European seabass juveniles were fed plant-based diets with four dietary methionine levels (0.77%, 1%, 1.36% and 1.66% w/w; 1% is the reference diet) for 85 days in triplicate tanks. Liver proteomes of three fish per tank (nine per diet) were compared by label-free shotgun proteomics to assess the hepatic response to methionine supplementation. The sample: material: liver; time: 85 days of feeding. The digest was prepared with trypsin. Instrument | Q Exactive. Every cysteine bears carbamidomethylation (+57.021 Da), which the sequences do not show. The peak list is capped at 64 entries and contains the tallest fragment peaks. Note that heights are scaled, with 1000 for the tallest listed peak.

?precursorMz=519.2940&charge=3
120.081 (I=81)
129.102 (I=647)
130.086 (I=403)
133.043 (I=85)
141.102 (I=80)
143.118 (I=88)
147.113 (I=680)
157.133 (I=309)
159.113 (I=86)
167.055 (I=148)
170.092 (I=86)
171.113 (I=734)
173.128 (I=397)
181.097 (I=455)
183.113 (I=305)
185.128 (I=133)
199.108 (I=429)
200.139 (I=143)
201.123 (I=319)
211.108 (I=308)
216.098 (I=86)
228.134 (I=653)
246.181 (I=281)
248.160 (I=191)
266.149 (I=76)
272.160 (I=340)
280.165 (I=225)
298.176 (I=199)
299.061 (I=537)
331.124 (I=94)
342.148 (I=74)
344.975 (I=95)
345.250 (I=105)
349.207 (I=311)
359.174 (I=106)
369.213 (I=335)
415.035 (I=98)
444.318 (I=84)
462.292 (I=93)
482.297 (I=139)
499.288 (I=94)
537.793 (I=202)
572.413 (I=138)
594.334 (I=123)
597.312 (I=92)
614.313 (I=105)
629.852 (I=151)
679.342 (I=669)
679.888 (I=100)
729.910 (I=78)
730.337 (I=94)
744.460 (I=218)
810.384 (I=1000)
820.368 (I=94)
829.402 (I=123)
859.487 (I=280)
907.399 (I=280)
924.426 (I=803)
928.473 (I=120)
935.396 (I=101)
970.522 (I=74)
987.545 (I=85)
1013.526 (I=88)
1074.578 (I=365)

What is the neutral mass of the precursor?
It is 1554.860 Da, since (m/z − 1.00728) × 3 gives that value.

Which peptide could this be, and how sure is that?
PTVAISQDGDKVVVK, firm

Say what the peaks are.
147.113 (y1 +K); 246.181 (y2 +V); 345.250 (y3 +V); 173.128 (y3++); 444.318 (y4 +V); 572.413 (y5 +K); 744.460 (y7 +GD); 859.487 (y8 +D); 987.545 (y9 +Q); 1074.578 (y10 +S); 537.793 (y10++); 594.334 (y11++ +I); 629.852 (y12++ +A); 729.910 (y14++ +TV); 199.108 (b2 +PT); 298.176 (b3 +V); 369.213 (b4 +A); 482.297 (b5 +I); 129.102 (y1-H2O); 130.086 (y1-NH3); 970.522 (y9-NH3); 181.097 (b2-H2O); 280.165 (b3-H2O); 597.312 (b12-H2O++); 171.113 (a2); 157.133 (internal AI-CO); 183.113 (internal TV-H2O); 185.128 (internal AI); 201.123 (internal TV); 216.098 (internal SQ); 272.160 (internal TVA); 331.124 (internal SQD)

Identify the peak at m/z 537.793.
That's y10++ at m/z 537.793, in other words the last 10 residues (SQDGDKVVVK), charge 2+.

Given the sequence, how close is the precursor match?
The deviation from the calculated m/z of 519.2945 is -1.0 ppm.